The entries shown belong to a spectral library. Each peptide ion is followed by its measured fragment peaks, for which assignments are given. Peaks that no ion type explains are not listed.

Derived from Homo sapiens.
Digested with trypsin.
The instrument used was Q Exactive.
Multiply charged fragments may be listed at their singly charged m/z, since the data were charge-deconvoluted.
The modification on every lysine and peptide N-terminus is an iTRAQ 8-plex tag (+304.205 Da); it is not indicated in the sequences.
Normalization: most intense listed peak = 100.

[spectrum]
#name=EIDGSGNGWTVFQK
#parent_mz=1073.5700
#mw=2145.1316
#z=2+
159.092   3 (imm W)
305.213   7 (intact tag)
406.260   2 (a1)
434.257   20 (b1)
451.320   16 (y1)
519.348   2 (a2)
547.343   8 (b2)
562.355   4 (y2-NH3)
579.380   4 (y2)
662.369   22 (b3)
719.388   2 (b4)
726.448   11 (y3)
806.421   3 (b5)
825.513   4 (y4)
926.570   5 (y5)
977.490   6 (b7)
1034.517   5 (b8)
1169.668   2 (y7)
1192.601   3 (a9)
1220.592   4 (b9)
1303.633   6 (b10-H2O)
1321.630   2 (b10)
1340.723   3 (y9)
1402.701   2 (b11-H2O)
1420.709   4 (b11)
1484.794   7 (y11)
1599.824   3 (y12)
1695.834   2 (b13)
2146.150   100 (precursor)
Confidence: almost certain

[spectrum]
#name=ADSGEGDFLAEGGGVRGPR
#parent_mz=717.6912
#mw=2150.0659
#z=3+
175.120   5 (y1)
305.212   4 (intact tag)
329.195   2 (y3)
376.250   4 (b1)
491.278   5 (b2)
738.404   4 (y8-NH3)
755.429   7 (y8)
787.391   2 (y16++)
867.444   3 (y9-NH3)
936.421   6 (b7)
938.477   4 (y10-NH3)
955.507   1 (y10)
1083.485   3 (b8)
1215.663   14 (y12)
1660.809   16 (y17)
1775.829   4 (y18)
2151.077   100 (precursor)
Confidence: almost certain